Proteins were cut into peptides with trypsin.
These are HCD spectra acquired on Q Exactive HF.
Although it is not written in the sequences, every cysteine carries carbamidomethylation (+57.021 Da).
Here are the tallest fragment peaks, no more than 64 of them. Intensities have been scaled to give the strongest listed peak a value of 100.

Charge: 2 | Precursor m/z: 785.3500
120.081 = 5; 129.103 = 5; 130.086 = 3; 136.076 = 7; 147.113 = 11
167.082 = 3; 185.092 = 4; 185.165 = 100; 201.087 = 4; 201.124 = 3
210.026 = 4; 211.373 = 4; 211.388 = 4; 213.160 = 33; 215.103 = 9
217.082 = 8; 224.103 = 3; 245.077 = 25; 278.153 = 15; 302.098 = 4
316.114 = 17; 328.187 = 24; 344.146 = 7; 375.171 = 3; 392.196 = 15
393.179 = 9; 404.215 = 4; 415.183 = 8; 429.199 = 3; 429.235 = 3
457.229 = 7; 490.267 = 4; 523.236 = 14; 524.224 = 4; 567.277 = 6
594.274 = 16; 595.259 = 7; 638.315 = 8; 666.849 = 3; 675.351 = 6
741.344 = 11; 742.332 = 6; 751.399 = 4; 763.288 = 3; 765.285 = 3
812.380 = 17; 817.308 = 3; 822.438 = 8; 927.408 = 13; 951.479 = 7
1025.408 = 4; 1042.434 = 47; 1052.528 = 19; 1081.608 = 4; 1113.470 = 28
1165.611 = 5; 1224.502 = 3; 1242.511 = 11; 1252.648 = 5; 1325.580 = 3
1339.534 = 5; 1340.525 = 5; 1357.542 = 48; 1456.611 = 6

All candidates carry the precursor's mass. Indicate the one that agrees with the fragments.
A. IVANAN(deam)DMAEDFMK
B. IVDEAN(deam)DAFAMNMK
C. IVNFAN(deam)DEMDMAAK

The peptide is IVDEAN(deam)DAFAMNMK (B). Matches among the b and y ions: 5 for A, 16 for B and 5 for C.

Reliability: confident
Assignments: 147.113 = y1 +K; 278.153 = y2 +M; 392.196 = y3 +N; 523.236 = y4 +M; 594.274 = y5 +A; 741.344 = y6 +F; 812.380 = y7 +A; 927.408 = y8 +D; 1042.434 = y9 +N(deam); 1113.470 = y10 +A; 1242.511 = y11 +E; 1357.542 = y12 +D; 1456.611 = y13 +V; 213.160 = b2 +IV; 328.187 = b3 +D; 457.229 = b4 +E; 129.103 = y1-H2O; 130.086 = y1-NH3; 375.171 = y3-NH3; 1025.408 = y9-NH3; 1224.502 = y11-H2O; 1339.534 = y12-H2O; 1340.525 = y12-NH3; 185.165 = a2; 429.235 = a4; 201.087 = internal-EA; 215.103 = internal-VD; 217.082 = internal-DE-CO; 245.077 = internal-DE; 302.098 = internal-AN(deam)D; 316.114 = internal-DEA; 344.146 = internal-VDE; 415.183 = internal-VDEA; 120.081 = imm(F)